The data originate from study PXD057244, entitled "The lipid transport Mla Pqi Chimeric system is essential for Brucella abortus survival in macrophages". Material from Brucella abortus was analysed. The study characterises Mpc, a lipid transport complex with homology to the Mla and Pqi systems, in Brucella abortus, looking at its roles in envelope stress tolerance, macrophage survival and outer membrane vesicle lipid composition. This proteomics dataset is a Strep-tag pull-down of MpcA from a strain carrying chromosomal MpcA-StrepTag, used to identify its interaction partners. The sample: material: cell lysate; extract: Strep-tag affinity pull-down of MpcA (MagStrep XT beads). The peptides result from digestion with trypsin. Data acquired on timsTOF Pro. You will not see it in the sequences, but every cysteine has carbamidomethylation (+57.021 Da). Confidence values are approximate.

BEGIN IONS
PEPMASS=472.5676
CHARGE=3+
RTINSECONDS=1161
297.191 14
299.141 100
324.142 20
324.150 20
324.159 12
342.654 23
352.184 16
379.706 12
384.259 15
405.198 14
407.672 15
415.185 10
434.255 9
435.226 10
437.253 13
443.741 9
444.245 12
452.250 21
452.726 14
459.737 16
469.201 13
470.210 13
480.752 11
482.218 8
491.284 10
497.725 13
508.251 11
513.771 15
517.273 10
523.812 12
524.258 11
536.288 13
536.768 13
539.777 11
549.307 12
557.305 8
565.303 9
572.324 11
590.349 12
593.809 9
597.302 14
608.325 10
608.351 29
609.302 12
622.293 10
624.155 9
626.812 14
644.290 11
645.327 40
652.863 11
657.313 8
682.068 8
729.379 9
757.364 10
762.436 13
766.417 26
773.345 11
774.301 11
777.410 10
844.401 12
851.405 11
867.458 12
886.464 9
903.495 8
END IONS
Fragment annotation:
608.351 y(6)
766.417 y(8)
903.495 y(9)
452.250 y(9)^2+
626.812 y(11)^2+
886.464 y(9)-NH3
536.288 y(10)-H2O^2+
536.768 y(10)-NH3^2+
299.141 a(2)
482.218 internal WHTG
Likeliest peptide: YYWHTGHPGGIK, probability 0.90
Mods: none
Formula: C68H90N18O16
Calculated mass: 1414.6782 Da
Mass error: +1.9 ppm
Intensity explained: 26%
Bonds covered: 4 of 11
From protein: Large ribosomal subunit protein uL13 (rplM, Q57DW1)
Protein positions: 74-85
Measured neutral mass: 1414.681 Da
Order taken from the database: Y2-W3, T5-G6, H7-K12